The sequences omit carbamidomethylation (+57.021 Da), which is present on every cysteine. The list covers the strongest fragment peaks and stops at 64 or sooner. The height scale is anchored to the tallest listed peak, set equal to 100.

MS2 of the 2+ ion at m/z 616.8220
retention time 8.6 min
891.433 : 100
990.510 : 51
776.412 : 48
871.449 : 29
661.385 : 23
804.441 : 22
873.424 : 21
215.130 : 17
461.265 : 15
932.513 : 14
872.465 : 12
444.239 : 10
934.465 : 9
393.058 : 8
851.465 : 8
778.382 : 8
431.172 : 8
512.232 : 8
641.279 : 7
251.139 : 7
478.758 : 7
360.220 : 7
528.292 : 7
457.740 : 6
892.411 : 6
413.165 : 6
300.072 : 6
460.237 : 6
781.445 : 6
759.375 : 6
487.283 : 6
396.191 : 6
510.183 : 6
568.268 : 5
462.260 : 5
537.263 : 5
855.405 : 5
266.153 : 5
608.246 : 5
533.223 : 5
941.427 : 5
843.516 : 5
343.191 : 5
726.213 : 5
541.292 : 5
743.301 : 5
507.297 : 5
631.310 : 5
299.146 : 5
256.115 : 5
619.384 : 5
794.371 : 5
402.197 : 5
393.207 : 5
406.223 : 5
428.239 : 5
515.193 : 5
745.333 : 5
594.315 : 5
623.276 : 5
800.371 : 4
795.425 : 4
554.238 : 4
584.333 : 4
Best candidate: ELVDDSITNVK
Conf.: 99%
PTMs: none
Chemical formula: C52H89N13O21
Calculated monoisotopic mass: 1231.6296 Da
Precursor mass error: -0.1 ppm
Backbone bonds with an ion: 6 of 10
Observed mass: 1231.629 Da
Annotation: 891.433 = y8; 990.510 = y9; 776.412 = y7; 661.385 = y6; 873.424 = b8; 461.265 = y4; 444.239 = y4-17; 641.279 = b6-18; 360.220 = y3; 759.375 = y7-17; 855.405 = b8-18; 554.238 = b5-18

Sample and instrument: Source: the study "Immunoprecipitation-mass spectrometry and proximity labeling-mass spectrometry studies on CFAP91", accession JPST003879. The sample was sourced from Mus musculus. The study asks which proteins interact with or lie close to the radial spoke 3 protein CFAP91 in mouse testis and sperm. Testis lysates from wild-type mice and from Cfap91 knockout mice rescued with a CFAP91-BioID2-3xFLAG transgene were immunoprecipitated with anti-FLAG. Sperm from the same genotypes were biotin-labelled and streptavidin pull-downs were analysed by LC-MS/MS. Digested with trypsin.